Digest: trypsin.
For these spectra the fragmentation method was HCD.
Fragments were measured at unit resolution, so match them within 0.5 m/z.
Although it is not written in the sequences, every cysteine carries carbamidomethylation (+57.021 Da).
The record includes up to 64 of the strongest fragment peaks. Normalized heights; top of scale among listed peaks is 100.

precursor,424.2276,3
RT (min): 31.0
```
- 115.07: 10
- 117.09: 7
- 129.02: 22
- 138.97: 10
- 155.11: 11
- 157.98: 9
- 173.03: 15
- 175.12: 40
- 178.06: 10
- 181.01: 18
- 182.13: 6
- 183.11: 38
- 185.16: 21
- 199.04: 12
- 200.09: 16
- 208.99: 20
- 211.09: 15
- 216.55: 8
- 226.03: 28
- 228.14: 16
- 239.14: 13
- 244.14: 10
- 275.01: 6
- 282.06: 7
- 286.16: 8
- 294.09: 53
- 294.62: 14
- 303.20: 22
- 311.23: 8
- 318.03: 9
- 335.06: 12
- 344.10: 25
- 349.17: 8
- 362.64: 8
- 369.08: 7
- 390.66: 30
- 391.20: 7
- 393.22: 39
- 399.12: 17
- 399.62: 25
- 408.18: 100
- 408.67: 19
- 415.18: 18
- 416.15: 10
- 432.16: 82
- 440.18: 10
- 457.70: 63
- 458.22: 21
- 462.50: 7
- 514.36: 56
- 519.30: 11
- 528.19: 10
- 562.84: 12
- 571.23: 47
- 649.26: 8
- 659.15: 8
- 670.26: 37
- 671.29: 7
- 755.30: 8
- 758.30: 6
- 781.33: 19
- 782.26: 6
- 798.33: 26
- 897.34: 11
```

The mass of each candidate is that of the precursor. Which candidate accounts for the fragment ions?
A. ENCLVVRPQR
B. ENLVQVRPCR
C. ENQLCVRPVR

B, which is ENLVQVRPCR. The matched b and y ions number 5 for A, 11 for B and 4 for C.

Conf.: 99%
Peak identities:
175.12 y_1 +R
335.06 y_2 +C
432.16 y_3 +P
216.55 y_3 2+
294.62 y_4 2+ +R
344.10 y_5 2+ +V
408.18 y_6 2+ +Q
457.70 y_7 2+ +V
514.36 y_8 2+ +L
571.23 y_9 2+ +N
244.14 b_2 +EN
318.03 y_2-NH3
415.18 y_3-NH3
226.03 b_2-H2O